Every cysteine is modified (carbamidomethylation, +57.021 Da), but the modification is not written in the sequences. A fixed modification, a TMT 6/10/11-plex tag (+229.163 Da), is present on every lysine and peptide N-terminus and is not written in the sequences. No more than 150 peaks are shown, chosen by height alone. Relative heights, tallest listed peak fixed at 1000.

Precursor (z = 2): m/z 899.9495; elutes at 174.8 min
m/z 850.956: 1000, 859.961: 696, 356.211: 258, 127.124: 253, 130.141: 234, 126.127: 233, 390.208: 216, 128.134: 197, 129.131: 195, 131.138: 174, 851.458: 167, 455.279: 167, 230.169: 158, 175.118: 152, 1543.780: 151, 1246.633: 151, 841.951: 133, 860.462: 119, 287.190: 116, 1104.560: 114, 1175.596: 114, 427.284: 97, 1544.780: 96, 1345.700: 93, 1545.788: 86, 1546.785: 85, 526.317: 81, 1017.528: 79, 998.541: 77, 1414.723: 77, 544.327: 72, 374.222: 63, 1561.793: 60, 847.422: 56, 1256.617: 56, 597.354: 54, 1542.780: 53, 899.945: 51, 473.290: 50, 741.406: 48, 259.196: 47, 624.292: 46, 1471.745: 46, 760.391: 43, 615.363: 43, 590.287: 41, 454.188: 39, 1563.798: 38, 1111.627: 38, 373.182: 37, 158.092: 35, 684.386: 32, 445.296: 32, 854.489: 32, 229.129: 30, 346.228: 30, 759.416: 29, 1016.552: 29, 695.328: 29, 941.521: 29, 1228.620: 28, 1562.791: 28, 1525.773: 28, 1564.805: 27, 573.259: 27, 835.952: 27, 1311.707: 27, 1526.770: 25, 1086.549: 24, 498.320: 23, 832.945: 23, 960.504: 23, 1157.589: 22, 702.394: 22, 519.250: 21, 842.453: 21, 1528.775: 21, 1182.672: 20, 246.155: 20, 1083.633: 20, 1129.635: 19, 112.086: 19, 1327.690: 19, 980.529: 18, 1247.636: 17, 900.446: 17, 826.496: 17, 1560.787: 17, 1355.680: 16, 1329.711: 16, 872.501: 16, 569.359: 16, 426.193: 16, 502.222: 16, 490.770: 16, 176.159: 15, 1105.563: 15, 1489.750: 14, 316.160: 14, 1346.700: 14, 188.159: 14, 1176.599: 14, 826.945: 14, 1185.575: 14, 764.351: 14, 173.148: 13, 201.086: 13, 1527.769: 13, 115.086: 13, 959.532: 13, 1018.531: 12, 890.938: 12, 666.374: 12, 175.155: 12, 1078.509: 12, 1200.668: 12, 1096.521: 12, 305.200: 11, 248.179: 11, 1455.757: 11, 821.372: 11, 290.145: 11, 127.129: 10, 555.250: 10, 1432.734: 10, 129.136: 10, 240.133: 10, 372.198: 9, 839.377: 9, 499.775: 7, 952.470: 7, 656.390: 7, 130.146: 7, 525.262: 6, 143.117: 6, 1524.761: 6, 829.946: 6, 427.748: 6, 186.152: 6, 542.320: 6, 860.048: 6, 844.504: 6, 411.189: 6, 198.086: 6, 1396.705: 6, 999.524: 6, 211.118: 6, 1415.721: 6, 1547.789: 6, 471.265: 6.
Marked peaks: 175.118 = y1 | 246.155 = y2 | 390.208 = y4 | 519.250 = y5 | 590.287 = y6 | 760.391 = y8 | 847.422 = y9 | 960.504 = y10 | 1017.528 = y11 | 1104.560 = y12 | 1175.596 = y13 | 1246.633 = y14 | 1345.700 = y15 | 287.190 = b1 | 454.188 = b2 | 624.292 = b4 | 695.328 = b5 | 839.377 = b7 | 952.470 = b8 | 1096.521 = b10 | 158.092 = y1-17 | 229.129 = y2-17 | 316.160 = y3-17 | 372.198 = y4-18 | 373.182 = y4-17 | 502.222 = y5-17 | 573.259 = y6-17 | 999.524 = y11-18 | 1086.549 = y12-18 | 1157.589 = y13-18 | 1228.620 = y14-18 | 1327.690 = y15-18 | 1414.723 = y16-98 | 356.211 = b2-98 | 455.279 = b3-98 | 526.317 = b4-98 | 597.354 = b5-98 | 684.386 = b6-98 | 764.351 = b6-18 | 741.406 = b7-98 | 821.372 = b7-18 | 854.489 = b8-98 | 941.521 = b9-98 | 998.541 = b10-98 | 1078.509 = b10-18 | 1111.627 = b11-98 | 1182.672 = b12-98 | 1311.707 = b13-98 | 1455.757 = b15-98 | 259.196 = a1 | 426.193 = a2 | 525.262 = a3 | 850.956 = parent-98^2+ | 890.938 = parent-18^2+ | 899.945 = parent^2+ | 201.086 = internal AE | 112.086 = R-17 immonium | 230.169 = tag ion | 126.127 = tag reporter | 127.124 = tag reporter | 127.129 = tag reporter | 128.134 = tag reporter | 129.131 = tag reporter | 129.136 = tag reporter | 130.141 = tag reporter | 130.146 = tag reporter | 131.138 = tag reporter | 851.458 = parent-98^2+ isotope | 900.446 = parent^2+ isotope | 1018.531 = y11 isotope | 1105.563 = y12 isotope | 1176.599 = y13 isotope | 1247.636 = y14 isotope | 1346.700 = y15 isotope | 1415.721 = y16-98 isotope
Interpretation: GS(+79.97)VAASGLSGIAEGSAR
P(correct): 0.99
Could also be: nothing close
PTMs: phosphorylation on S2 | Calculated mass: 1797.8825 Da | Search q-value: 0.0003 | Species: Chlamydomonas reinhardtii | Neutral mass: 1797.884 Da

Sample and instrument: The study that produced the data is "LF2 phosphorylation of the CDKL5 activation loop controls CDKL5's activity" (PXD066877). Species of origin: Chlamydomonas reinhardtii. Conditions of this sample: method: TMT 6-plex, Q Exactive Plus. Peptides were generated by digestion with trypsin. The experiment used HCD for fragmentation.